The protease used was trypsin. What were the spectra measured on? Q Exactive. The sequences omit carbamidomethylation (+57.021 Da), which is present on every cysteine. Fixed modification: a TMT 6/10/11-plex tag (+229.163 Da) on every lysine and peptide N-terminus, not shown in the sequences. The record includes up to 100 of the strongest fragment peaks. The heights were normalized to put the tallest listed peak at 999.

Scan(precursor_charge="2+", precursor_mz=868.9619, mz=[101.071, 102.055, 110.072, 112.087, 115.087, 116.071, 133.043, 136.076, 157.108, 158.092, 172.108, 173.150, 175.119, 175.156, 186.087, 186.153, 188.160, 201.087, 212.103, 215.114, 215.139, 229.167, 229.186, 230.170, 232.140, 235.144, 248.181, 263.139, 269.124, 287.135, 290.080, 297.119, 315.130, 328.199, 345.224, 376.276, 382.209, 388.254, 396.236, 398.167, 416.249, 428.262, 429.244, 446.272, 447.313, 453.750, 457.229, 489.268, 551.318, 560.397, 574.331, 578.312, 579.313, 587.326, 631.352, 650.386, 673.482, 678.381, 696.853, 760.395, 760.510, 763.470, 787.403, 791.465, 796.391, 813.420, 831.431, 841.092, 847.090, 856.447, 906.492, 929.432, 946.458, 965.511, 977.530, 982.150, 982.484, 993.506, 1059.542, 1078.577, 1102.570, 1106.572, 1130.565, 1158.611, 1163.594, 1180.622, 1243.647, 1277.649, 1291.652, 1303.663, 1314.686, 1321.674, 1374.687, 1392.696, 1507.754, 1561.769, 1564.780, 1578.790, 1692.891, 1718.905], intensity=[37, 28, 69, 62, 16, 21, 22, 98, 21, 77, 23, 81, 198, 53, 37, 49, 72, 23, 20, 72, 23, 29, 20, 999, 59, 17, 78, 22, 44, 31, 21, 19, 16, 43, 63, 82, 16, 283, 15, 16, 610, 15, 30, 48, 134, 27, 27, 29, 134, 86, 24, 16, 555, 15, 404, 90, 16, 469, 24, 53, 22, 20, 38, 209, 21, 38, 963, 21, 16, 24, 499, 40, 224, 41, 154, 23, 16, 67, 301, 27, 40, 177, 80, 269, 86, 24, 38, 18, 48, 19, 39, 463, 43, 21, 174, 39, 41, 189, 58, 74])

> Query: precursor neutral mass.
From (m/z − 1.00728) × 2 we get 1735.909 Da.

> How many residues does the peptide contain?
It has 13 residues.

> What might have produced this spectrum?
WYVIDAEGQTLGR 99%

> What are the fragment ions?
230.170 [tag ion], 831.431 [y8], 416.249 [b1], 579.313 [b2], 906.492 [b5], 678.381 [b3], 1321.674 [y12], 631.352 [y6], 1059.542 [y10], 388.254 [a1], 1158.611 [y11], 946.458 [y9], 791.465 [b4], 175.119 [y1], 1106.572 [b7], 977.530 [b6], 551.318 [a2], 136.076 [Imm-Y], 650.386 [a3], 1163.594 [b8], 158.092 [y1-NH3], 215.114 [y2-NH3], 345.224 [y3], 112.087 [Imm-R-NH3], 232.140 [y2], 760.395 [y7], 446.272 [y4], 1291.652 [b9], 269.124 [internal GQT-H2O], 328.199 [y3-NH3], 1374.687 [b10-H2O], 929.432 [y9-NH3], 813.420 [y8-H2O], 186.087 [internal GQ], 101.071 [Imm-Q], 287.135 [internal GQT], 429.244 [y4-NH3], 102.055 [Imm-E], 1078.577 [a7], 574.331 [y5], 215.139 [internal TL], 201.087 [internal AE], 263.139 [internal YV], 157.108 [y1-H2O], 1392.696 [b10], 763.470 [a4], 297.119 [internal EGQ-H2O], 1303.663 [y12-H2O], 235.144 [internal YV-CO], 315.130 [internal EGQ], 428.262 [y4-H2O]

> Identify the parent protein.
Large ribosomal subunit protein uL13 (rplM, Q99S51), residues 16 to 28.

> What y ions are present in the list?
y1, y2, y3, y4, y5, y6, y7, y8, y9, y10, y11 and y12.

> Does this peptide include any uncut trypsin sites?
Zero.